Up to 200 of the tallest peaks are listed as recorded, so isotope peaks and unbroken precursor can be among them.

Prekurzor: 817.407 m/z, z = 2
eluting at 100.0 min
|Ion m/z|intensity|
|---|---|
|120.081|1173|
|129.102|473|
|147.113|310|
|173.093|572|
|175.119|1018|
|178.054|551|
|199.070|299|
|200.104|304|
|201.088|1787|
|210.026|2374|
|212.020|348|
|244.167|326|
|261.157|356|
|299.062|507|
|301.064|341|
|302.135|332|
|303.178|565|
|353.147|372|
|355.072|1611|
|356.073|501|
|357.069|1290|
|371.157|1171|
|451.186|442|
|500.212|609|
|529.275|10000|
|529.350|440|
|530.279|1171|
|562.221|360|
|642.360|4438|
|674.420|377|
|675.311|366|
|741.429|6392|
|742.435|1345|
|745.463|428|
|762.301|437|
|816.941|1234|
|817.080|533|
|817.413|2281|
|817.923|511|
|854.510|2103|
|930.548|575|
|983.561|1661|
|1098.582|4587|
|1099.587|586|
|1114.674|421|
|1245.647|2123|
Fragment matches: 120.081 = immonium F; 173.093 = a(2); 175.119 = y(1); 201.088 = b(2); 303.178 = y(3); 371.157 = b(4)-H2O; 451.186 = internal-STFD; 529.275 = y(5); 530.279 = y(5) M+1; 642.360 = y(6); 741.429 = y(7); 742.435 = y(7) M+1; 762.301 = b(7)-H2O; 817.413 = precursor^2; 854.510 = y(8); 983.561 = y(9); 1098.582 = y(10); 1099.587 = y(10) M+1; 1245.647 = y(11)
Peptide candidates: {"AESTFDEIVIPEGAR": "firm, 99%"}
PTMs: none
Calculated monoisotopic mass: 1632.7995 Da
Explained intensity: 73%
Cleavages seen: 10 of 14
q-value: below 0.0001
Measured neutral mass: 1632.799 Da
Order not shown by the fragments: A1-E2, S3-T4, P11-E12, G13-A14

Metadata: For digestion, trypsin was used. Which instrument? Q Exactive.